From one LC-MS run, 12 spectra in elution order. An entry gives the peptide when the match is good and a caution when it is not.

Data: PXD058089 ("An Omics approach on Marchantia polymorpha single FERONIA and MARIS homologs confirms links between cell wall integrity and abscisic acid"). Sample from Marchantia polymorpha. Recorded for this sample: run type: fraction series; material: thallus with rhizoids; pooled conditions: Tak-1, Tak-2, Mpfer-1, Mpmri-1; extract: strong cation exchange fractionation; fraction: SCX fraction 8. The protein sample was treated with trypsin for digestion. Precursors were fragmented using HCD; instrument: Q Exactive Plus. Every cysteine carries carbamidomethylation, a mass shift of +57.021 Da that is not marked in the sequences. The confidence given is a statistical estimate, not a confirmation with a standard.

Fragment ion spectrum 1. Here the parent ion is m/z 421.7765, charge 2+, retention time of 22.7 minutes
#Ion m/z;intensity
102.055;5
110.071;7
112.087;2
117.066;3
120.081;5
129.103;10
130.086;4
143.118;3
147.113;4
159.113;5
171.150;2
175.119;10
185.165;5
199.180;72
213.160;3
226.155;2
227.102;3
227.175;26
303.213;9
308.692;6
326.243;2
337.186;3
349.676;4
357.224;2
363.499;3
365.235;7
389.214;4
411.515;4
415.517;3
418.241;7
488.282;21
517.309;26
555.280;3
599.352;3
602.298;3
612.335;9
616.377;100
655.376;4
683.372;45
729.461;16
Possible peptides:
1. IIVVDRK [high]
Formula: C38H71N11O10; Precursor mass error: -0.1 ppm; Intensity explained: 67%; Protein: Pectinesterase (AXG93_2931s1060, A0A176VVN6); Organism: Marchantia polymorpha
Identified fragments:
ion	m/z
immonium R-NH3	112.087
y1-H2O	129.103
y1-NH3	130.086
y1	147.113
internal IV-CO	185.165
a2	199.180
internal IV	213.160
b2	227.175
y2	303.213
y5^2	308.692
b3	326.243
y6^2	365.235
y3	418.241
y4	517.309
y5-NH3	599.352
y5	616.377
y6	729.461

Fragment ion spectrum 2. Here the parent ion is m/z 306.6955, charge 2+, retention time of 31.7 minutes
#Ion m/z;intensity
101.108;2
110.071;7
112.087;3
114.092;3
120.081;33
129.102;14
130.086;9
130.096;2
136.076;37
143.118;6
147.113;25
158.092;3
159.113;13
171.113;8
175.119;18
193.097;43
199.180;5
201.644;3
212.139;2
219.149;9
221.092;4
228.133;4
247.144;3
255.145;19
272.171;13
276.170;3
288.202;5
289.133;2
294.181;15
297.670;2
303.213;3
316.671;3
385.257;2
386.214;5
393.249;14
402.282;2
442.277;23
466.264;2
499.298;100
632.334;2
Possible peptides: unassigned

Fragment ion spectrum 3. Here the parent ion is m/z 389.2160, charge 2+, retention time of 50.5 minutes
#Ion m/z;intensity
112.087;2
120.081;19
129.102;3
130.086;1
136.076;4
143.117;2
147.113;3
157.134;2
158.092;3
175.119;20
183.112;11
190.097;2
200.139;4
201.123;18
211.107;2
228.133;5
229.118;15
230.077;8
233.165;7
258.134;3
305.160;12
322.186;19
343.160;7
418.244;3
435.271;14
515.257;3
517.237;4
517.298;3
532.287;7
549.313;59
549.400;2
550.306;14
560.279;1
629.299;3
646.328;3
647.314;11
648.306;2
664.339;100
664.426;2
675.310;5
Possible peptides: unknown

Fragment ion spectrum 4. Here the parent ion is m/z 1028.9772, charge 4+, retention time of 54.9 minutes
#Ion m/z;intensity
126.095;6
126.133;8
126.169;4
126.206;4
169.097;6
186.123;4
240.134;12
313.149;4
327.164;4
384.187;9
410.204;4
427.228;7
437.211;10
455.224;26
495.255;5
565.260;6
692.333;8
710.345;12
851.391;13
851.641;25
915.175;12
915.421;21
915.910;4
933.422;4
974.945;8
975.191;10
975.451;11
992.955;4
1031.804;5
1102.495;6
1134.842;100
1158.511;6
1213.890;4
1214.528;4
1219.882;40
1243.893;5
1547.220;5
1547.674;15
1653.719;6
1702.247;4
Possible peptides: unassigned

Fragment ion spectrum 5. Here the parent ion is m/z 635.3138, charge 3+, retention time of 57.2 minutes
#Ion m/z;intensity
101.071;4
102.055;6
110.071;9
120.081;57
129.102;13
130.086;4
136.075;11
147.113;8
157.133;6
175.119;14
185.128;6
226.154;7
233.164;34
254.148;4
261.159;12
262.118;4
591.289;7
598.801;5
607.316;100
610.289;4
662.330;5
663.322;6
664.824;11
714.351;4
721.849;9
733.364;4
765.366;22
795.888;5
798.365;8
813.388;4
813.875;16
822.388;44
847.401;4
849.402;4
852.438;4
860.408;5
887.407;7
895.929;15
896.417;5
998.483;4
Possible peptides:
1. LFNSNDPNVEQDVTRR [high]
Formula: C79H126N26O29; Precursor mass error: +0.6 ppm; Intensity explained: 73%; Protein: RING-type E3 ubiquitin transferase (AXG93_115s1570, A0A176W8I2); Organism: Marchantia polymorpha
Identified fragments:
ion	m/z
immonium Q	101.071
immonium E	102.055
immonium F	120.081
y1	175.119
a2	233.164
b2	261.159
internal FN	262.118
y10-NH3^2	598.801
y10^2	607.316
y11^2	664.824
y12^2	721.849
y13^2	765.366
y14-H2O^2	813.388
y14-NH3^2	813.875
y14^2	822.388
y15-NH3^2	887.407
y15^2	895.929

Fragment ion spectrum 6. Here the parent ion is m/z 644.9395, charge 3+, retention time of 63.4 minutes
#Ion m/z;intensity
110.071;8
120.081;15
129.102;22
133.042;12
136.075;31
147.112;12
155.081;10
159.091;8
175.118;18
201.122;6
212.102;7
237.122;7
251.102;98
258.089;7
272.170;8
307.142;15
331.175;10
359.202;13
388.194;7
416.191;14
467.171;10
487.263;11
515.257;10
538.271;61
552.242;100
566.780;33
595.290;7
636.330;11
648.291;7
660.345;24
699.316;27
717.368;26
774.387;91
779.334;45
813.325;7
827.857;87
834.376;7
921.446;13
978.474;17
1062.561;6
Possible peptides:
1. DYPCGIREEFQACCK [very high]
Formula: C80H121N23O27S3; Precursor mass error: +0.1 ppm; Intensity explained: 51%; Protein: SAP domain-containing protein (Mp_7g12330, A0AAF6BYR2); Organism: Marchantia polymorpha
Identified fragments:
ion	m/z
immonium F	120.081
y1-H2O	129.102
immonium C(cam)	133.042
immonium Y	136.075
y1	147.112
a2	251.102
y2	307.142
y3	467.171
y13^3	552.242
y11^2	699.316
y12^2	779.334
y13^2	827.857

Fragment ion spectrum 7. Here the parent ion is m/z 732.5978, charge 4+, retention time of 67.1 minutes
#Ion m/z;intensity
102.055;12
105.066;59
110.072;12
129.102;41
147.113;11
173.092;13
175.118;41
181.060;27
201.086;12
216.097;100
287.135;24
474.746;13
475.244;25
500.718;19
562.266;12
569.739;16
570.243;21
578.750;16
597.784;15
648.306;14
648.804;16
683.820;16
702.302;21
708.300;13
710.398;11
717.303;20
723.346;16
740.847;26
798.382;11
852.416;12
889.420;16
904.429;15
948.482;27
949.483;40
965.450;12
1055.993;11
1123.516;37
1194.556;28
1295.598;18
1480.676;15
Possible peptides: no reliable match

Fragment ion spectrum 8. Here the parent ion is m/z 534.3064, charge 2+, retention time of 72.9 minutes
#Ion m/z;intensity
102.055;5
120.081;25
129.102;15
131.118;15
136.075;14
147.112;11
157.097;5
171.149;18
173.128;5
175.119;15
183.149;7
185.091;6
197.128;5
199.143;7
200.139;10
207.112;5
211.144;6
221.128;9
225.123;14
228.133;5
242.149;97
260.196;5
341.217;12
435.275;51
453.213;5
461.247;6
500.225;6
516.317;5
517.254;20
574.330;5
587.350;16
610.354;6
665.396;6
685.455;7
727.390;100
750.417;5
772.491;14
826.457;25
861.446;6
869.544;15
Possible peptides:
1. LQVPIPMNR [moderate]
Identified fragments:
ion	m/z
y1	175.119
internal PI-CO	183.149
internal VP	197.128
internal QV-CO	200.139
internal PI	211.144
b2-NH3	225.123
internal QV	228.133
b2	242.149
b3	341.217
y4-NH3	500.225
y4	517.254
y6	727.390
y7	826.457

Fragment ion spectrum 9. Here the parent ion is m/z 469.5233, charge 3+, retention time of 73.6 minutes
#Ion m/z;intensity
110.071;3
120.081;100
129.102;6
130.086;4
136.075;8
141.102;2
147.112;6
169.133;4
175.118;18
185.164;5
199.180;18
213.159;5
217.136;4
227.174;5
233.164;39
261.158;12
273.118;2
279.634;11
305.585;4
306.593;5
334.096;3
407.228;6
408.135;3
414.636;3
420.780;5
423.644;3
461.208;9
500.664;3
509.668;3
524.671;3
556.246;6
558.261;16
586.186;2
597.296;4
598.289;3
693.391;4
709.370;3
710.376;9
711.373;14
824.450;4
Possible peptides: unidentified

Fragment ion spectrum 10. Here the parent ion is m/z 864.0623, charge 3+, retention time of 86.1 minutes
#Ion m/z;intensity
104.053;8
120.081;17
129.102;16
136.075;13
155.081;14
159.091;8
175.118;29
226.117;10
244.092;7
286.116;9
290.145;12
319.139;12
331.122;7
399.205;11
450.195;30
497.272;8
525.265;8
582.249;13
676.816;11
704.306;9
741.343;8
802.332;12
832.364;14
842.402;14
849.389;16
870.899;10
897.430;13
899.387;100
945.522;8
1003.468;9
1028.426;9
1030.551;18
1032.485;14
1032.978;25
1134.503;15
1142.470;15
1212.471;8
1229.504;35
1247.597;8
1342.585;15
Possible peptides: unassigned

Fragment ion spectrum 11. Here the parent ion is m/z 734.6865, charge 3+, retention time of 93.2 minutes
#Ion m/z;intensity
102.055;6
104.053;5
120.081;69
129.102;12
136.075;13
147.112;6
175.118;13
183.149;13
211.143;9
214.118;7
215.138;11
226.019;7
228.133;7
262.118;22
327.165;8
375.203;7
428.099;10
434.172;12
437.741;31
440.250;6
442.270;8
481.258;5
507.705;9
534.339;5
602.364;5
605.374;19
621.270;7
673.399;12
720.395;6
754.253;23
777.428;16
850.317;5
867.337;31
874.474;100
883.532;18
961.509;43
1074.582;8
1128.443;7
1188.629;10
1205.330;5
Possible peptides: unidentified

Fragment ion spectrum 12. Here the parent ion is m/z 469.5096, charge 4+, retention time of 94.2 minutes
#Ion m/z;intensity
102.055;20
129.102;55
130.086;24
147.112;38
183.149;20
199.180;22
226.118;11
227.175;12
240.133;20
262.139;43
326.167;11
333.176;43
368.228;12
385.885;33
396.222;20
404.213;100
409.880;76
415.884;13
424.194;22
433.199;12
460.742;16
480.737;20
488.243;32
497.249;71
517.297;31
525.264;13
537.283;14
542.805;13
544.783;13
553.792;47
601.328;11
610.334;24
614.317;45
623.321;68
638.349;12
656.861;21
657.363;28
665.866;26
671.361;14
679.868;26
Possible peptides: none found